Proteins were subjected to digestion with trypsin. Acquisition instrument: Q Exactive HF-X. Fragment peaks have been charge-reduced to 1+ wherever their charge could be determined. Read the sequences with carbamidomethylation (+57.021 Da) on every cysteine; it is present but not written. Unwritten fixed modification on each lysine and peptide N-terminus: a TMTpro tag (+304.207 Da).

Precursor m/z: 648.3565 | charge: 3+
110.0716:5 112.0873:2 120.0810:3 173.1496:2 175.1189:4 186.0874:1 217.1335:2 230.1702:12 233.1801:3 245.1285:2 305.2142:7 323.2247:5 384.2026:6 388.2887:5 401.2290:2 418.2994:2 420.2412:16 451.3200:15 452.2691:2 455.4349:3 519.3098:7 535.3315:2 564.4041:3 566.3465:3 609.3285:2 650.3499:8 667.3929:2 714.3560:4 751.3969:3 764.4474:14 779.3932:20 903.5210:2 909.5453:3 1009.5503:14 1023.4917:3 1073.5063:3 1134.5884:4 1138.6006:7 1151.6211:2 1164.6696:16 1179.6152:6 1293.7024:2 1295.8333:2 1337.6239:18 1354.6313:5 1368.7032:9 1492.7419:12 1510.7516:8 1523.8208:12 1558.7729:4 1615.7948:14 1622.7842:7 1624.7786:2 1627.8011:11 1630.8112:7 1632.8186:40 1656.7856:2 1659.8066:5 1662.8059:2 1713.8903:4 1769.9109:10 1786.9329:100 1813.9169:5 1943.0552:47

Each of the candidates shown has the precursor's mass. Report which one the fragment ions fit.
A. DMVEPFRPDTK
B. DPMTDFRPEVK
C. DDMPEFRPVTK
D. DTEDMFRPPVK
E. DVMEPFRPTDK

The answer is E. The b and y ions that match come to 11 for A, 4 for B, 4 for C, 4 for D and 13 for E.

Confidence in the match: 0.99
Peaks accounted for:
112.0873,Imm-R-NH3
120.0810,Imm-F
305.2142,cleaved tag
401.2290,internal-PFR
420.2412,b1
451.3200,y1
452.2691,y5-NH3(2+)
519.3098,b2
566.3465,y2
650.3499,b3
667.3929,y3
714.3560,internal-PFRPTD
751.3969,a4
764.4474,y4
779.3932,b4
903.5210,y5-NH3
1151.6211,a7
1164.6696,y7
1179.6152,b7
1293.7024,y8
1492.7419,b10
1523.8208,y10
1943.0552,precursor